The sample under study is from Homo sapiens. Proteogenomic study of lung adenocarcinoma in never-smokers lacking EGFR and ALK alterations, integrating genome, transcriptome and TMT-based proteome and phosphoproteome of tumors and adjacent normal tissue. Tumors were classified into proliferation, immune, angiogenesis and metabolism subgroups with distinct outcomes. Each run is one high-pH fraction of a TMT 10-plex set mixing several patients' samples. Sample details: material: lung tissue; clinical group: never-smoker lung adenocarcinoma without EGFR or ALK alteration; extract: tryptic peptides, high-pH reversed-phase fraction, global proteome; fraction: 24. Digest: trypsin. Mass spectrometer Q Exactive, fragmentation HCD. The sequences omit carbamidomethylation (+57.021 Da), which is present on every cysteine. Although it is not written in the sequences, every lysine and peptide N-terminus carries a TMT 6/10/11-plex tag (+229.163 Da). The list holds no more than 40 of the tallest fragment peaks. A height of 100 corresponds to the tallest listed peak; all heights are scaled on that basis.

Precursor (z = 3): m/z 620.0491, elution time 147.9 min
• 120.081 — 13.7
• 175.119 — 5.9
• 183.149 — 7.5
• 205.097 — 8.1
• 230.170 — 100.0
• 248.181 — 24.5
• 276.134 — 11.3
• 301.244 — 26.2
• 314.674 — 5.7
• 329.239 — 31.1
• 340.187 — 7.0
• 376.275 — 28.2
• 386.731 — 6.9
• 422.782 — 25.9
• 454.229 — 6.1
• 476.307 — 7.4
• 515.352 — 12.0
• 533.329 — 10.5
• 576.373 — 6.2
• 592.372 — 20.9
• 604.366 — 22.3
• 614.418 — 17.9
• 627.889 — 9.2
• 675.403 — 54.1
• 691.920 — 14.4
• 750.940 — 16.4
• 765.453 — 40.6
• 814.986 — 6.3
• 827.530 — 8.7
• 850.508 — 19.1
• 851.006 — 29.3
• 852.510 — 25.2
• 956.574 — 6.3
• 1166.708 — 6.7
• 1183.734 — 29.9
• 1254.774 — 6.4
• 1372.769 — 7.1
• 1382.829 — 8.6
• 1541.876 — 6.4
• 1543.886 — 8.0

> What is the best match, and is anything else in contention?
VFGAAPLENVVRK, almost certain

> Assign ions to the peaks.
230.170 is whole tag | 675.403 is b5 | 765.453 is y12(2+) | 329.239 is b1 | 1183.734 is y8 | 376.275 is y1 | 301.244 is a1 | 422.782 is y5(2+) | 604.366 is b4 | 592.372 is y8(2+) | 614.418 is y3-NH3 | 691.920 is y11(2+) | 120.081 is imm F | 515.352 is y2-NH3 | 276.134 is FGA internal | 533.329 is b3 | 627.889 is y9(2+) | 827.530 is y5-NH3 | 1382.829 is y11 | 205.097 is FG internal | 476.307 is b2 | 340.187 is PLE internal | 1166.708 is y8-NH3 | 1254.774 is y9 | 956.574 is y6-NH3 | 576.373 is a4 | 454.229 is PLEN internal

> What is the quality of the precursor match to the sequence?
The calculated m/z comes out at 620.0487, for an error of +0.7 ppm.